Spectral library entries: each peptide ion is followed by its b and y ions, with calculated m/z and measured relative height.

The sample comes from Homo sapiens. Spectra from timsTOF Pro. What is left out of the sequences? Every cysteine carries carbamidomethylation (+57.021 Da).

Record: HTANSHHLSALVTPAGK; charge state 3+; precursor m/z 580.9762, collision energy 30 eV
204.134 [0.184][y2] 237.140 [0.245][y5++] 372.224 [0.563][y4] 393.176 [0.651][b7++] 449.718 [0.215][b8++] 473.272 [0.260][y5] 493.234 [0.341][b9++] 511.226 [0.180][b5] 528.752 [0.670][b10++] 547.322 [0.130][y11++]
572.340 [0.184][y6] 585.294 [0.211][b11++] 615.851 [0.375][y12++] 634.828 [0.372][b12++] 648.285 [1.000][b6] 659.367 [0.222][y13++] 685.352 [0.142][b13++] 685.424 [0.138][y7] 716.389 [0.234][y14++] 733.879 [0.172][b14++]
751.907 [0.180][y15++] 756.461 [0.222][y8] 785.344 [0.184][b7] 802.431 [0.195][y16++] 843.493 [0.211][y9] 898.428 [0.165][b8] 956.578 [0.303][y10] 1093.636 [0.203][y11]

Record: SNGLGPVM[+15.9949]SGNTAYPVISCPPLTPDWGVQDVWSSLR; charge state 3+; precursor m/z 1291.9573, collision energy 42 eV
648.346 [0.716][y5] 772.878 [0.679][y13++] 976.997 [0.481][y17++] 1057.012 [0.901][y18++] 1100.528 [0.481][y19++] 1157.070 [0.827][y20++] 1202.547 [0.309][b13] 1255.131 [1.000][y22++] 1544.749 [0.543][y13] 1645.797 [0.284][y14]

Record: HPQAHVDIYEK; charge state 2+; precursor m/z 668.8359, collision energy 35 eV
235.119 [0.757][b2] 276.155 [0.648][y2] 434.215 [0.874][b4] 439.219 [1.000][y3] 552.303 [0.414][y4] 571.274 [0.865][b5] 667.330 [0.991][y5] 670.342 [0.775][b6] 766.398 [0.567][y6] 785.369 [0.234][b7]
898.453 [0.469][b8] 903.457 [0.549][y7] 974.494 [0.441][y8] 1061.516 [0.225][b9] 1102.553 [0.748][y9] 1190.559 [0.234][b10] 1199.605 [0.207][y10]

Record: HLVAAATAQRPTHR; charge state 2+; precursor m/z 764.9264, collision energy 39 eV
251.150 [0.781][b2] 492.293 [0.699][b5] 563.330 [1.000][b6] 664.378 [0.534][b7] 735.415 [0.767][b8]

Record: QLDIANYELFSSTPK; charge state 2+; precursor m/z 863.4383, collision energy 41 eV
470.261 [0.283][b4] 519.277 [0.887][y5] 541.298 [1.000][b5] 666.346 [0.736][y6] 779.430 [0.472][y7] 1185.579 [0.377][y10] 1256.616 [0.453][y11]

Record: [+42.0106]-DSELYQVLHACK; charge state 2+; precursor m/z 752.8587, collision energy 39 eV
245.077 [0.549][b2] 307.143 [0.993][y2] 374.119 [1.000][b3] 378.181 [0.403][y3] 487.203 [0.854][b4] 515.240 [0.611][y4] 628.324 [0.535][y5] 650.267 [0.424][b5] 727.392 [0.444][y6] 778.325 [0.576][b6]
855.451 [0.278][y7] 877.394 [0.236][b7] 990.478 [0.333][b8] 1018.514 [0.326][y8] 1127.537 [0.243][b9] 1131.598 [0.382][y9] 1198.574 [0.090][b10] 1260.641 [0.354][y10]

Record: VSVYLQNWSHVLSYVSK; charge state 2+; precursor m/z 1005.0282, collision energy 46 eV
234.145 [0.120][y2] 286.176 [0.349][b3] 333.213 [0.340][y3] 449.239 [0.479][b4] 496.277 [0.225][y4] 562.324 [0.201][b5] 583.309 [1.000][y5] 690.382 [0.292][b6] 696.393 [0.536][y6] 795.461 [0.254][y7]
804.425 [0.201][b7] 932.520 [0.445][y8] 990.504 [0.062][b8] 1019.552 [0.402][y9] 1205.631 [0.053][y10] 1214.595 [0.278][b10] 1313.664 [0.048][b11] 1319.674 [0.048][y11] 1426.748 [0.215][b12] 1447.733 [0.230][y12]
1560.817 [0.139][y13]

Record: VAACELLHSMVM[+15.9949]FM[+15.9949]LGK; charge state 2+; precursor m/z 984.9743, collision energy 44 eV
317.218 [0.539][y3] 402.181 [0.625][b4] 464.254 [0.375][y4] 611.322 [0.625][y5] 644.307 [0.529][b6] 757.391 [1.000][b7] 758.358 [0.461][y6] 894.450 [0.327][b8] 981.482 [0.481][b9] 1075.498 [0.433][y9]
1112.523 [0.202][b10] 1211.591 [0.096][b11] 1212.557 [0.404][y10] 1325.641 [0.586][y11] 1438.725 [0.423][y12]